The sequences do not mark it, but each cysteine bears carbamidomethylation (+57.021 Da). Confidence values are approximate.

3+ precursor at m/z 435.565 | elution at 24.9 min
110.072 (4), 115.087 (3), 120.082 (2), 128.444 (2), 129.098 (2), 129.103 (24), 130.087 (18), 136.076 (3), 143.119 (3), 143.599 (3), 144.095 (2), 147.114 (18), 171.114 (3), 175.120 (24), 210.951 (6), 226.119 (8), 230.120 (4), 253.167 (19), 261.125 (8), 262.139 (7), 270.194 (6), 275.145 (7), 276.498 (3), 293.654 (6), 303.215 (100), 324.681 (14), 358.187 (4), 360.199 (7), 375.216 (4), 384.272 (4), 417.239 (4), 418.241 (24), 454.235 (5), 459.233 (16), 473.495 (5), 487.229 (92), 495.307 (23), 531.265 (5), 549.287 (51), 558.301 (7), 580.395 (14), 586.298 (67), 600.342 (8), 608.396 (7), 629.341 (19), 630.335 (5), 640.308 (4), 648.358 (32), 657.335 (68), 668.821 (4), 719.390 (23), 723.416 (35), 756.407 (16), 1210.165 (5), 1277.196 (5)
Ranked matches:
- RNSEVAVMDKR, probability 0.99
Calculated mass: 1303.6667 Da
Matched intensity: 70%
Source protein: Apoptosis-stimulating of p53 protein 2 (TP53BP2, Q13625)
Measured neutral mass: 1303.673 Da
Order not fixed by the main ion series: R1-S3
Explained peaks: VA-CO internal (143.12); y2-NH3(2+) (143.60); VA internal (171.11); y1 (175.12); y4(2+) (275.15); b5(2+) (293.65); y2 (303.22); y5(2+) (324.68); b3 (358.19); y6(2+) (360.20); y3 (418.24); a4 (459.23); b4 (487.23); y4-H2O (531.27); y4 (549.29); a5 (558.30); b5 (586.30); a6 (629.34); y5-H2O (630.34); b6-NH3 (640.31); y5 (648.36); b6 (657.34); y6 (719.39); b7 (756.41)

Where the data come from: Species: Homo sapiens. Protease for the digest: trypsin. The spectra were recorded with HCD fragmentation.